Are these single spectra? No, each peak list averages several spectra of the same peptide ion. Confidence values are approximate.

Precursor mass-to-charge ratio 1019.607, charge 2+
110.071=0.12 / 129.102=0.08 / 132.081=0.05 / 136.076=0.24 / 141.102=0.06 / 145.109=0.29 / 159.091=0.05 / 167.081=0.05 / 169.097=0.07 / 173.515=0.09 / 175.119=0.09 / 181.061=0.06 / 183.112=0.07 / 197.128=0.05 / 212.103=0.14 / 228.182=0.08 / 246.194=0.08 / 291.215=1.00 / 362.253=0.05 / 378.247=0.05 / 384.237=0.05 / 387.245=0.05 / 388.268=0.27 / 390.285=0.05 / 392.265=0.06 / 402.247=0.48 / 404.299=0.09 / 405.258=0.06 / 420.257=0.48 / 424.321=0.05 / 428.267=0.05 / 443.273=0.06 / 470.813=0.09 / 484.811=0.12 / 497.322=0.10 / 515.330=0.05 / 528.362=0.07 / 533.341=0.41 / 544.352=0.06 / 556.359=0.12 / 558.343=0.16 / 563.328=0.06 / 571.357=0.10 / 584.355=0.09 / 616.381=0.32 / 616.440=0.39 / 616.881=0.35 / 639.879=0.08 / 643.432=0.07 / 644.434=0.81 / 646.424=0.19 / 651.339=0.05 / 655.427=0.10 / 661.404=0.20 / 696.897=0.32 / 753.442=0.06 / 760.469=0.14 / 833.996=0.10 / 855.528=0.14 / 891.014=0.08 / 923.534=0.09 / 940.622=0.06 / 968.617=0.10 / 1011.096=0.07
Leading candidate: (itraq4)-INK(itraq4)PNIFYNLIEK(itraq4) - almost certain, 99%
PTMs: an iTRAQ 4-plex tag on the N-terminus, an iTRAQ 4-plex tag on K3 and an iTRAQ 4-plex tag on K13
Theoretical neutral mass: 2037.1988 Da
Residues whose order the peaks leave open: P4-N5
Identified fragments:
291.215: y1
644.434: b3
402.247: y2-H2O
420.257: y2
533.341: y3
616.440: a3
696.897: b9 2+
145.109: intact tag
136.076: imm. Y
646.424: y4
558.343: b7 2+
760.469: y5
212.103: internal PN
855.528: b5
484.811: b6 2+
968.617: b6
833.996: y11 2+
923.534: y6
639.879: b8 2+
891.014: y12 2+
1011.096: precursor-NH3 2+
753.442: b10 2+
940.622: a6
515.330: y3-H2O
387.245: internal NK(itraq4)

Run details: Taxonomy: Plasmodium falciparum. Fragmentation: HCD.